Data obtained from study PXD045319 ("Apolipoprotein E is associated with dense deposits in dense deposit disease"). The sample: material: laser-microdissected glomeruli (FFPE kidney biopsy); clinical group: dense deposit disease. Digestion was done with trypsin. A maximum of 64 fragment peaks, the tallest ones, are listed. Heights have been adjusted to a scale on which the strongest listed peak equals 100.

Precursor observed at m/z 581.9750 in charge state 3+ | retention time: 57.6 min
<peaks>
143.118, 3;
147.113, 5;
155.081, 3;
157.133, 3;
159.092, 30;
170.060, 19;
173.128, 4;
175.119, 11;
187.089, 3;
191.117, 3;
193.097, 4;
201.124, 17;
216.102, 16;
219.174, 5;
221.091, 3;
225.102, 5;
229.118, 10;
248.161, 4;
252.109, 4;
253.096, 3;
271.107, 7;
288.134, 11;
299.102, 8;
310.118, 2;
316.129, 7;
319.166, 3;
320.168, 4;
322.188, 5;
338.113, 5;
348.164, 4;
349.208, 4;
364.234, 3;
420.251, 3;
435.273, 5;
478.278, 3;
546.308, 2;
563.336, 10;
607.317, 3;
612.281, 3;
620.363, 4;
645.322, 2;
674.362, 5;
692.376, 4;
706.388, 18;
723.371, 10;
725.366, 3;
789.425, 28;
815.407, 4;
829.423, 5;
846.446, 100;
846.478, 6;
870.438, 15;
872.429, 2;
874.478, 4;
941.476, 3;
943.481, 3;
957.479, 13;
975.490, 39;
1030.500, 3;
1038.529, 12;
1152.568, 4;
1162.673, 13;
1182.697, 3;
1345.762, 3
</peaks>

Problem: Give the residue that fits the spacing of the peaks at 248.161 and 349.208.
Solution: Measured gap 101.047 versus residue mass 101.048: a match to threonine (T).

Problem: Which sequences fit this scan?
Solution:
1) VELLHNPAFCSLATTK 99%

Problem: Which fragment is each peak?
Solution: 147.113 (y1), 201.124 (a2), 229.118 (b2), 248.161 (y2), 349.208 (y3), 364.234 (internal LLH), 478.278 (internal LLHN), 620.363 (y6), 645.322 (y12 2+), 706.388 (b6), 723.371 (y7), 846.478 (a8), 870.438 (y8), 874.478 (b8), 941.476 (y9), 1038.529 (y10), 1152.568 (y11)

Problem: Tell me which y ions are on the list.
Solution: y1, y2, y3, y6, y7, y8, y9, y10, y11 and y12.